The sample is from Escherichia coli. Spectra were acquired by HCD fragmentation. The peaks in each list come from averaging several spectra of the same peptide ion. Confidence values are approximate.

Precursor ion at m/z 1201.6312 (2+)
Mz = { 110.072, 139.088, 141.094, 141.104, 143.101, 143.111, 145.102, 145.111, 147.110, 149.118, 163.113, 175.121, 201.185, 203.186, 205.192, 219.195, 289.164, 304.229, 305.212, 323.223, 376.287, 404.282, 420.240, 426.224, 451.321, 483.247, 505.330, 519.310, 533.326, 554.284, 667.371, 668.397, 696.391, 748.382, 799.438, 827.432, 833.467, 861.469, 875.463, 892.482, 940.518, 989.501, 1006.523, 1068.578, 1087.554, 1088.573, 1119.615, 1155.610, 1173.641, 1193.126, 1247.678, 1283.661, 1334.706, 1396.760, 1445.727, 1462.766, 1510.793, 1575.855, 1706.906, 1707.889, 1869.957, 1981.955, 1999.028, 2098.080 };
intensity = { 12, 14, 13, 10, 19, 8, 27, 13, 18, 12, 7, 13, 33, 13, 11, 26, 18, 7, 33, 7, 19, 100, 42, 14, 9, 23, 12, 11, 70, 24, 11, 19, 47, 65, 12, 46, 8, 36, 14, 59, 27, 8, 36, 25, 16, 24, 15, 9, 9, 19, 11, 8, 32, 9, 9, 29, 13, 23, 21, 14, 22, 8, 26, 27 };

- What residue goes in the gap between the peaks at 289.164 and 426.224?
  Gap of 137.060 observed, consistent with residue mass 137.059 for histidine (H).

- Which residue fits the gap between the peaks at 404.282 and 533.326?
  The separation is 129.044, consistent with glutamate (E) at residue mass 129.043.

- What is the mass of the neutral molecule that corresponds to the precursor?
  Applying (m/z − 1.00728) × 2 yields 2401.248 Da.

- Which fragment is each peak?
  y1+ = 175.121 | y3+ = 289.164 | y4+ = 426.224 | y5+ = 483.247 | y6+ = 554.284 | y7+ = 667.371 | y9+ = 892.482 | y10+ = 1006.523 | y11+ = 1119.615 | y12+ = 1247.678 | y13+ = 1334.706 | y14+ = 1462.766 | y15+ = 1575.855 | y16+ = 1706.906 | y17+ = 1869.957 | y18+ = 1999.028 | b1+ = 404.282 | b2+ = 533.326 | b3+ = 696.391 | b4+ = 827.432 | b5+ = 940.518 | b6+ = 1068.578 | b7+ = 1155.610 | b8+ = 1283.661 | b9+ = 1396.760 | b10+ = 1510.793 | y9-NH3+ = 875.463 | y10-NH3+ = 989.501 | y14-NH3+ = 1445.727 | y18-NH3+ = 1981.955 | a1+ = 376.287 | a2+ = 505.330 | a3+ = 668.397 | a4+ = 799.438 | prec-NH3++ = 1193.126 | Imm-H = 110.072 | tag ion = 305.212 | y16+ M+1 = 1707.889

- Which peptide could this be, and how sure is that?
  [iTRAQ8plex]-VEYMLQSQINPQLAGHGGR 0.99

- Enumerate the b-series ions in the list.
  b1, b2, b3, b4, b5, b6, b7, b8, b9 and b10.

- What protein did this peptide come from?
  Fe/S biogenesis protein NfuA (nfuA, P63020), residues 111 to 129.

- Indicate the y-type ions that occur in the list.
  y1, y3, y4, y5, y6, y7, y9, y10, y11, y12, y13, y14, y15, y16, y17 and y18.